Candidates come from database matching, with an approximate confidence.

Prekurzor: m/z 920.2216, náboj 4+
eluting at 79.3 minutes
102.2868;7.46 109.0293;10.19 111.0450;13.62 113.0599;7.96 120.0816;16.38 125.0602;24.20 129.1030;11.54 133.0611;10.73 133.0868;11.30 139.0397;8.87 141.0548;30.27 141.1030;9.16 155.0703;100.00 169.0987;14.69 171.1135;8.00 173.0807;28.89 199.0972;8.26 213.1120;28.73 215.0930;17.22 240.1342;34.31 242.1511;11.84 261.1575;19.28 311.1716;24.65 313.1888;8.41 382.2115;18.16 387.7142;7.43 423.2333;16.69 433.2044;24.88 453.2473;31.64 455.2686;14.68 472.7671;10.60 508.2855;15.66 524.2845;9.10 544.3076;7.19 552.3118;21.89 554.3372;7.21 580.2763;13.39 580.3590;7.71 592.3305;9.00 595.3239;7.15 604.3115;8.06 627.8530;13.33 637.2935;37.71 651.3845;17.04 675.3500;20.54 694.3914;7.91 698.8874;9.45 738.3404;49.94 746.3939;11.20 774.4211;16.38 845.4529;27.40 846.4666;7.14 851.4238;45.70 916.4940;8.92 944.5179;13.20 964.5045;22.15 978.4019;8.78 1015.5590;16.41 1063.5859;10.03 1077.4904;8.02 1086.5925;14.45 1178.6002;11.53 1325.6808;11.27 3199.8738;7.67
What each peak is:
120.0816 imm F
129.1030 y1-H2O
240.1342 int. AAP
242.1511 int. AAV
261.1575 y2
311.1716 int. AAPA
313.1888 int. AAAV
382.2115 int. PAAAA
433.2044 y4
453.2473 int. PAAAAA
580.2763 y5
604.3115 b7
637.2935 y6
675.3500 b8
738.3404 y7
774.4211 b9
845.4529 b10
851.4238 y8
944.5179 b11
964.5045 y9
1015.5590 b12
1063.5859 y10
1086.5925 b13
1178.6002 y11
1325.6808 y12
Assignment: FGVSAAAAVAVAAPAAAAAVVEEQTEFDVILTGFGDNK (confidence 0.90)
Modifications: none
Molecular formula: C165H257N41O54
Mass error: -1.4 ppm
Bond coverage: 17 of 37
From protein: Large ribosomal subunit protein bL12 (rplL, A0A177PJI9)
Neutral mass: 3676.857 Da

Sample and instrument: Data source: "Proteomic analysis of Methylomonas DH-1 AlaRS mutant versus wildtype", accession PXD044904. Origin (species): Methylomonas sp. Sample conditions: strain: DH-1; material: cells; medium: nitrate mineral salts medium with 20% methane. Digest: trypsin. Precursors were fragmented using HCD; instrument: Q Exactive Plus.